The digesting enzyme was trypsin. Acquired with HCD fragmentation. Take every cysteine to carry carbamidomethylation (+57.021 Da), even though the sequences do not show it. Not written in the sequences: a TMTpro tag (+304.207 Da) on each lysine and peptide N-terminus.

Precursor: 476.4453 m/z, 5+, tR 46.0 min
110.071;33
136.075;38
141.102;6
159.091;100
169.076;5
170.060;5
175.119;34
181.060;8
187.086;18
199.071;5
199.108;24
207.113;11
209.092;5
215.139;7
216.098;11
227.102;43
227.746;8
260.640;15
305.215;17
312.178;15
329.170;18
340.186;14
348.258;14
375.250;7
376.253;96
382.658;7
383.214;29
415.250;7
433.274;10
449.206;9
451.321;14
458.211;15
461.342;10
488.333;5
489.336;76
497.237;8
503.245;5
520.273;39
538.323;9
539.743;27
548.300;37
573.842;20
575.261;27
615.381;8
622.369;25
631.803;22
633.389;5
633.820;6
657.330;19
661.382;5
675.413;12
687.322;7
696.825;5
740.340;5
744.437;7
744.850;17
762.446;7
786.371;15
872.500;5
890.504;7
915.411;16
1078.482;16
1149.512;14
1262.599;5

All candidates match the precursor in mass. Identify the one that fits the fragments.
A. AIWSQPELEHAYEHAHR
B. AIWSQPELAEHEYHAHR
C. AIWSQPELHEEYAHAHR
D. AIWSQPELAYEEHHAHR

Option: D; peptide: AIWSQPELAYEEHHAHR. Matches (b and y ions) = 15 for A, 17 for B, 15 for C and 22 for D.

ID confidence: almost certain
Peak labels: 110.071: imm(H), 136.075: imm(Y), 159.091: imm(W), 175.119: y1, 199.108: PE-CO internal, 209.092: PE-H2O internal, 216.098: SQ internal, 227.102: PE internal, 260.640: y4(2+), 305.215: cleaved tag, 312.178: y2, 329.170: y5(2+), 340.186: PEL internal, 348.258: a1, 376.253: b1, 383.214: y3, 449.206: y7-H2O(2+), 458.211: y7(2+), 461.342: a2, 489.336: b2, 503.245: y4-NH3, 520.273: y4, 539.743: y8(2+), 575.261: y9(2+), 631.803: y10(2+), 657.330: y5, 675.413: b3, 687.322: y11-H2O(2+), 744.437: b4-H2O, 744.850: y12(2+), 762.446: b4, 786.371: y6, 872.500: b5-H2O, 890.504: b5, 915.411: y7, 1078.482: y8, 1149.512: y9, 1262.599: y10